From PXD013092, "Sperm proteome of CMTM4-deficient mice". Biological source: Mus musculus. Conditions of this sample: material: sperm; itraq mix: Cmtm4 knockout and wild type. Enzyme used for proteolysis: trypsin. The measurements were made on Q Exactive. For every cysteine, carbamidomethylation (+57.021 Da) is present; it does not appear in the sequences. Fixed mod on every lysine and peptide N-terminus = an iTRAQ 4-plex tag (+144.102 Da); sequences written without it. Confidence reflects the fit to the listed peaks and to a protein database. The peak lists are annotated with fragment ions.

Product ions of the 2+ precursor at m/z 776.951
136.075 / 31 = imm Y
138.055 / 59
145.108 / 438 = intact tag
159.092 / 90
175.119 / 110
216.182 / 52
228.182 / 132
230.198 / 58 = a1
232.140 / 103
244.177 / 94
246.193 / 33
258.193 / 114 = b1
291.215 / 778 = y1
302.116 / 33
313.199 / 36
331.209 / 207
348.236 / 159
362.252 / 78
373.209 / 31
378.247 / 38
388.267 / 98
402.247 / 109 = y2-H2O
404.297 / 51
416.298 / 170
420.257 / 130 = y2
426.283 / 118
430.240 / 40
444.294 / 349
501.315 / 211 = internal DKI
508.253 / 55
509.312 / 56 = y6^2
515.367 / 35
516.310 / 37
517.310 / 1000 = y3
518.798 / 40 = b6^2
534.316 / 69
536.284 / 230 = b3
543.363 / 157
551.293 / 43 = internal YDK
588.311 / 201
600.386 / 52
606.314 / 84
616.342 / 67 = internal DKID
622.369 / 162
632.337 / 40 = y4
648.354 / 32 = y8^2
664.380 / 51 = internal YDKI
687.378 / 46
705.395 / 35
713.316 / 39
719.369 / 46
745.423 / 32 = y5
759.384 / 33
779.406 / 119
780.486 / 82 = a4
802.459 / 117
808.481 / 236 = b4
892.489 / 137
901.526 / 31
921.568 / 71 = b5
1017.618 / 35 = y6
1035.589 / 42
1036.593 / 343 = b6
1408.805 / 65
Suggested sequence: LYDKIDPEK - confident, 99%
Theoretical neutral mass: 1551.8874 Da | Intensity explained: 54% | Bond coverage: 7 of 8 | Protein's organism: Mus musculus